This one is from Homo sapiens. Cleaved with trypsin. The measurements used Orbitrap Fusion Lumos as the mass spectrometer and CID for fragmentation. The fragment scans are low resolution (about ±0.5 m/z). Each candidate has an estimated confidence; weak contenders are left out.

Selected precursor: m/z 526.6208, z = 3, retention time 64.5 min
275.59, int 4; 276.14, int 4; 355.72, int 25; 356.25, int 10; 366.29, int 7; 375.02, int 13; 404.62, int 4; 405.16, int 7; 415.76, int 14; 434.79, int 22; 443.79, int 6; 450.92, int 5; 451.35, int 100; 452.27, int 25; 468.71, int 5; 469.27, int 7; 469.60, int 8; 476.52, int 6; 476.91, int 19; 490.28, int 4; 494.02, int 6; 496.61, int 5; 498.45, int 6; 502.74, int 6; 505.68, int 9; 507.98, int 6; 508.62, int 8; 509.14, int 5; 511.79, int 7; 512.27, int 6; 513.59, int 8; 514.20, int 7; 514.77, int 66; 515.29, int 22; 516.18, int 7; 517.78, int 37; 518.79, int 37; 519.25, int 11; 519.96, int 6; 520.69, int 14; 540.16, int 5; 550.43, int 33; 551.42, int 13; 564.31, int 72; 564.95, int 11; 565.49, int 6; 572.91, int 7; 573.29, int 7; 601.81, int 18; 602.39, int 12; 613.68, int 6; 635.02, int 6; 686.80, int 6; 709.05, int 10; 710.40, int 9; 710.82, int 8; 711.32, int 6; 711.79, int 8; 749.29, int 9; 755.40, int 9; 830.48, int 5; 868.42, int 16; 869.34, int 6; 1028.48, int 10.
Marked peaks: 451.35 is y1, 564.31 is b7²⁺ or y7²⁺, 514.77 is y6²⁺, 355.72 is y3²⁺, 434.79 is b5²⁺, 868.42 is b5, 520.69 is precursor-H2O³⁺, 710.40 is y3, 869.34 is b5 iso1
Proposed peptides:
1) [+304.2071]-M[+15.9949]VTSEQMK[+304.2071] (prob. 0.95)
Mods: a TMTpro tag on the N-terminus, oxidation on M1 and a TMTpro tag on K8
Calculated mass: 1576.8450 Da
Mass error: -2.8 ppm
Matched intensity: 38%
Backbone bonds with an ion: 3 of 7
Organism: Homo sapiens
Stretches of unproven order: M1-V2, T3-E5, Q6-M7